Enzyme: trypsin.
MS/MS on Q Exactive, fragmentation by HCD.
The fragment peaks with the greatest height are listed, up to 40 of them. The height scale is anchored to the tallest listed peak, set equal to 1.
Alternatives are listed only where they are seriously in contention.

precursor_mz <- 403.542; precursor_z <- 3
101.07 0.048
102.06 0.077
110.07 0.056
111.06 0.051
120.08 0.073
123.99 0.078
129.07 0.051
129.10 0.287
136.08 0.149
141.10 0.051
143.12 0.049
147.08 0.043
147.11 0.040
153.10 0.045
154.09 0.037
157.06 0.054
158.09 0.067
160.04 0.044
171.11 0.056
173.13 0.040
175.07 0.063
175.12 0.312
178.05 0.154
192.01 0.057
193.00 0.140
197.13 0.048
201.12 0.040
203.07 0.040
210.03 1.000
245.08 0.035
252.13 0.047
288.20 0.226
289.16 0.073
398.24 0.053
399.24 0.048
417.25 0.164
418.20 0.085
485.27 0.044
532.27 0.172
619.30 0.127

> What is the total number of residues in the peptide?
It contains 11 residues.

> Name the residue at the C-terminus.
That is arginine (R).

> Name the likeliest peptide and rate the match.
KLSSSSSDELR
Assignment confidence: almost certain
Competing matches: none in contention

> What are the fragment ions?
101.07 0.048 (unassigned)
102.06 0.077 (imm E)
110.07 0.056 (unassigned)
111.06 0.051 (unassigned)
120.08 0.073 (unassigned)
123.99 0.078 (unassigned)
129.07 0.051 (unassigned)
129.10 0.287 (unassigned)
136.08 0.149 (unassigned)
141.10 0.051 (unassigned)
143.12 0.049 (unassigned)
147.08 0.043 (unassigned)
147.11 0.040 (unassigned)
153.10 0.045 (unassigned)
154.09 0.037 (unassigned)
157.06 0.054 (unassigned)
158.09 0.067 (y1-NH3)
160.04 0.044 (unassigned)
171.11 0.056 (unassigned)
173.13 0.040 (unassigned)
175.07 0.063 (unassigned)
175.12 0.312 (y1)
178.05 0.154 (unassigned)
192.01 0.057 (unassigned)
193.00 0.140 (unassigned)
197.13 0.048 (unassigned)
201.12 0.040 (unassigned)
203.07 0.040 (unassigned)
210.03 1.000 (unassigned)
245.08 0.035 (unassigned)
252.13 0.047 (unassigned)
288.20 0.226 (y2)
289.16 0.073 (unassigned)
398.24 0.053 (b4-H2O)
399.24 0.048 (y3-H2O)
417.25 0.164 (y3)
418.20 0.085 (unassigned)
485.27 0.044 (b5-H2O)
532.27 0.172 (y4)
619.30 0.127 (y5)